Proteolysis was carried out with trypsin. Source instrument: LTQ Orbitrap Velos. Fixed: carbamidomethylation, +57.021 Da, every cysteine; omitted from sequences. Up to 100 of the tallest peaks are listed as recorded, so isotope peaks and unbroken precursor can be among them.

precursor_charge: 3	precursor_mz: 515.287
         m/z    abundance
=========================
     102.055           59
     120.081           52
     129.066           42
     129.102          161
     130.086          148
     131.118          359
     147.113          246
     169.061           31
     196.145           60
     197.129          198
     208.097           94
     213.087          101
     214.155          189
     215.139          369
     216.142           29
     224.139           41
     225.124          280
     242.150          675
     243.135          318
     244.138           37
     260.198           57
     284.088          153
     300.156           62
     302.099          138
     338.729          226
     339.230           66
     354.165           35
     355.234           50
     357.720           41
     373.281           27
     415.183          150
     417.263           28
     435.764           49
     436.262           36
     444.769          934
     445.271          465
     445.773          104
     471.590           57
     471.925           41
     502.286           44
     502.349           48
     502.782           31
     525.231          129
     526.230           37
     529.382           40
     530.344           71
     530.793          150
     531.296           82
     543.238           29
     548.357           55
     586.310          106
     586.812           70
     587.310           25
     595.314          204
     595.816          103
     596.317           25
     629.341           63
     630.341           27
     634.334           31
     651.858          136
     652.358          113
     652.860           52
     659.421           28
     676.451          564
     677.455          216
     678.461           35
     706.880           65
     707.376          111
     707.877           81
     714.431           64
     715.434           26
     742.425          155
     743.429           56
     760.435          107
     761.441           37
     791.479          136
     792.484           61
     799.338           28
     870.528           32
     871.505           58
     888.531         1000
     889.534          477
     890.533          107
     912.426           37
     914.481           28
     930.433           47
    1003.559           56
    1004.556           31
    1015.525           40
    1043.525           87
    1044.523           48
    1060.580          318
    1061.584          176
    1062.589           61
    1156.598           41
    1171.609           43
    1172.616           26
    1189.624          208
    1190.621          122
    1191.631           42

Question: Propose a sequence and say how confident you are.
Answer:
1. IQIEGDPDFRLIK (prob. 0.99)

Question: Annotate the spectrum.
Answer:
| m/z | ion |
|---|---|
| 888.531 | y7 |
| 444.769 | y7²⁺ |
| 242.150 | b2 |
| 676.451 | y5 |
| 889.534 | y7 M+1 |
| 445.271 | y7²⁺ M+1 |
| 215.139 | internal IE-CO |
| 1060.580 | y9 |
| 243.135 | internal IE |
| 225.124 | b2-NH3 |
| 147.113 | y1 |
| 338.729 | y5²⁺ |
| 677.455 | y5 M+1 |
| 1189.624 | y10 |
| 595.314 | y10²⁺ |
| 214.155 | a2 |
| 1061.584 | y9 M+1 |
| 129.102 | y1-H2O |
| 742.425 | internal PDFRLI |
| 284.088 | internal EGD-H2O |
| 530.793 | y9²⁺ |
| 415.183 | internal IEGD |
| 130.086 | y1-NH3 |
| 302.099 | internal EGD |
| 651.858 | y11²⁺ |
| 791.479 | y6 |
| 1190.621 | y10 M+1 |
| 652.358 | y11²⁺ M+1 |
| 707.376 | y12-NH3²⁺ |
| 890.533 | y7 M+2 |
| 586.310 | y10-H2O²⁺ |
| 445.773 | y7²⁺ M+2 |
| 595.816 | y10²⁺ M+1 |
| 213.087 | internal DP |
| 531.296 | y9²⁺ M+1 |
| 707.877 | y12-NH3²⁺ M+1 |
| 530.344 | internal FRLI |
| 586.812 | y10-H2O²⁺ M+1 |
| 339.230 | y5²⁺ M+1 |
| 706.880 | y12-H2O²⁺ |
| 629.341 | internal PDFRL |
| 300.156 | internal IEG |
| 792.484 | y6 M+1 |
| 1062.589 | y9 M+2 |
| 102.055 | imm(E) |
| 871.505 | y7-NH3 |
| 260.198 | y2 |
| 743.429 | internal PDFRLI M+1 |
| 1003.559 | y8 |
| 652.860 | y11²⁺ M+2 |
| 120.081 | imm(F) |
| 355.234 | b3 |
| 435.764 | y7-H2O²⁺ |
| 502.286 | y8²⁺ |
| 1171.609 | y10-H2O |
| 1191.631 | y10 M+2 |
| 224.139 | b2-H2O |
| 529.382 | y4 |
| 244.138 | internal IE M+1 |
| 436.262 | y7-H2O²⁺ M+1 |
| 678.461 | y5 M+2 |
| 870.528 | y7-H2O |
| 1004.556 | y8 M+1 |
| 216.142 | internal IE-CO M+1 |
| 659.421 | y5-NH3 |
| 417.263 | internal FRL |
| 630.341 | internal PDFRL M+1 |
| 373.281 | y3 |
| 1172.616 | y10-H2O M+1 |
| 596.317 | y10²⁺ M+2 |
| 587.310 | y10-H2O²⁺ M+2 |